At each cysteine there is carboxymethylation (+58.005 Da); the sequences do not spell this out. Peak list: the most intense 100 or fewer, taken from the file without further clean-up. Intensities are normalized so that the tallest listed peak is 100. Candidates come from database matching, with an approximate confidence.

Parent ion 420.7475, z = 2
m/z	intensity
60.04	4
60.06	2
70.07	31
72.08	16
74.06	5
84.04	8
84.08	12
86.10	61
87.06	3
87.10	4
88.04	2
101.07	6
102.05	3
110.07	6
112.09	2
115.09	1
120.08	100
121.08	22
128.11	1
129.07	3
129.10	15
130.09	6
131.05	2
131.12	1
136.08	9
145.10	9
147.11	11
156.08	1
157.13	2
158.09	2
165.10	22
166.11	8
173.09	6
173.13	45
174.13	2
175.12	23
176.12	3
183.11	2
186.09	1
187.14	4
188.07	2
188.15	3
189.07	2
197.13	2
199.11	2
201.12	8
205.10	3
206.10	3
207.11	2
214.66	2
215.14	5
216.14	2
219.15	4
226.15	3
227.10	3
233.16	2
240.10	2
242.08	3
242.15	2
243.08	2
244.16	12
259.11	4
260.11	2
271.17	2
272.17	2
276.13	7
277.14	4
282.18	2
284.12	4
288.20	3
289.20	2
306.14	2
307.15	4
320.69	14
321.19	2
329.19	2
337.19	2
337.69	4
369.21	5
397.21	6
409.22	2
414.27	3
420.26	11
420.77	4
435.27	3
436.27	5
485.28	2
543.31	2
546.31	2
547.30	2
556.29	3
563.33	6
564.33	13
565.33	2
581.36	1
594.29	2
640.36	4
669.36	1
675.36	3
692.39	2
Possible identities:
1) SLPEGPLK, possible, 40%
Neutral mass: 839.480 Da
Fragment matches:
mz,ion
147.11,y1 +K
414.27,y4 +GPL
543.31,y5 +E
640.36,y6 +P
320.69,y6^2
201.12,b2 +SL
129.10,y1-H2O
130.09,y1-NH3
183.11,b2-H2O
60.04,a1
173.13,a2
284.12,internal-PEG
397.21,internal-LPEG
70.07,immonium P
84.04,immonium E-H2O
84.08,immonium K-NH3
86.10,immonium L/I
102.05,immonium E
87.10,immonium L/I iso1
174.13,a2 iso1
321.19,y6^2 iso1

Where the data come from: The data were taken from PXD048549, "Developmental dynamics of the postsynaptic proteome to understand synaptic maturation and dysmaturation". Organisms in this study: Callithrix jacchus and Mus musculus. Conditions of this sample: health: normal; time: adult; extract: postsynaptic density fraction. Digestion: trypsin. Fragmentation by HCD; spectra measured on Q Exactive HF-X.